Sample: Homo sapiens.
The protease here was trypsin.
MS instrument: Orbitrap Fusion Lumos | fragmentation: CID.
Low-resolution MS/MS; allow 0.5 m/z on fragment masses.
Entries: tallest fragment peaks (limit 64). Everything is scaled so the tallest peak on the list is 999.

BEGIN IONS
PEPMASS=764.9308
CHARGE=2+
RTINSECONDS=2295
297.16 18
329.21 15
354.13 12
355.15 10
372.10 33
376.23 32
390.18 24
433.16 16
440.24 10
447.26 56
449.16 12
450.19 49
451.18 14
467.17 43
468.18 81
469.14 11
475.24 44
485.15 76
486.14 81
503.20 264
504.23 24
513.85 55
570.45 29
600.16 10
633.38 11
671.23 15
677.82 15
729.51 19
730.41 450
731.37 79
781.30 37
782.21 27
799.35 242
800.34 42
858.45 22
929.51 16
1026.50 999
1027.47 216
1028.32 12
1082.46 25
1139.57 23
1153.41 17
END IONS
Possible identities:
#1 SSSQIPAQPSVAK[+229.1629] [almost certain, 99%]
Mods: a TMT 6/10/11-plex tag on K13
Elemental formula: C63[13C]4H114N17[15N]O22
Theoretical neutral mass: 1527.8460 Da
Precursor mass error: +0.7 ppm
Matched intensity: 87%
Annotation: 376.23 y(1)+, 447.26 y(2)+, 633.38 y(4)+, 730.41 y(5)+, 858.45 y(6)+, 1026.50 y(8)+, 513.85 y(8)++, 1139.57 y(9)+, 570.45 y(9)++, 390.18 b(4)+, 503.20 b(5)+, 799.35 b(8)+, 1082.46 b(11)+, 372.10 b(4)-H2O+, 485.15 b(5)-H2O+, 486.14 b(5)-NH3+, 781.30 b(8)-H2O+, 475.24 a(5)+, 504.23 b(5)+ iso1, 731.37 y(5)+ iso1, 800.34 b(8)+ iso1, 1027.47 y(8)+ iso1